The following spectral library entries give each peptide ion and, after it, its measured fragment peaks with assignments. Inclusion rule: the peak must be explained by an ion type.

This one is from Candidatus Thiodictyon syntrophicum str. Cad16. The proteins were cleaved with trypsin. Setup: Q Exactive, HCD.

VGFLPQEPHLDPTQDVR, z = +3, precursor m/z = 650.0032
m/z 120.081 intensité 100 [imm F]; m/z 129.102 intensité 3 [a2]; m/z 157.097 intensité 5 [b2]; m/z 175.119 intensité 6 [y1];
m/z 198.124 intensité 3 [internal PQ-28]; m/z 205.097 intensité 3 [internal GF]; m/z 226.119 intensité 27 [internal PQ]; m/z 235.119 intensité 15 [internal PH];
m/z 274.187 intensité 80 [y2]; m/z 304.165 intensité 50 [b3]; m/z 318.181 intensité 4 [internal GFL]; m/z 355.161 intensité 35 [internal PQE];
m/z 389.255 intensité 13 [a4]; m/z 417.251 intensité 4 [b4]; m/z 463.230 intensité 6 [internal PHLD]; m/z 589.306 intensité 21 [y10^2];
m/z 715.374 intensité 82 [y6]; m/z 766.379 intensité 60 [y13^2]; m/z 830.401 intensité 20 [y7]; m/z 924.974 intensité 4 [y16^2];
m/z 925.469 intensité 6 [y8-18]; m/z 943.487 intensité 15 [y8]; m/z 1177.596 intensité 42 [y10]; m/z 1306.640 intensité 6 [y11]
Posterior probability: 99%

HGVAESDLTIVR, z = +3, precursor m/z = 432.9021
m/z 167.093 intensité 5 [a2]; m/z 175.119 intensité 35 [y1]; m/z 187.144 intensité 18 [internal LT-28]; m/z 195.088 intensité 26 [b2];
m/z 201.087 intensité 3 [internal AE]; m/z 215.139 intensité 12 [internal LT]; m/z 247.621 intensité 3 [b5^2]; m/z 257.160 intensité 13 [y2-17];
m/z 274.188 intensité 25 [y2]; m/z 276.145 intensité 13 [b3-18]; m/z 294.156 intensité 24 [b3]; m/z 349.712 intensité 5 [y6-18^2];
m/z 365.192 intensité 24 [b4]; m/z 387.271 intensité 55 [y3]; m/z 488.319 intensité 100 [y4]; m/z 494.235 intensité 21 [b5];
m/z 563.258 intensité 5 [b6-18]; m/z 583.394 intensité 14 [y5-18]; m/z 601.405 intensité 23 [y5]; m/z 678.282 intensité 5 [b7-18];
m/z 696.294 intensité 65 [b7]; m/z 716.428 intensité 5 [y6]; m/z 803.463 intensité 6 [y7]
Posterior probability: 99%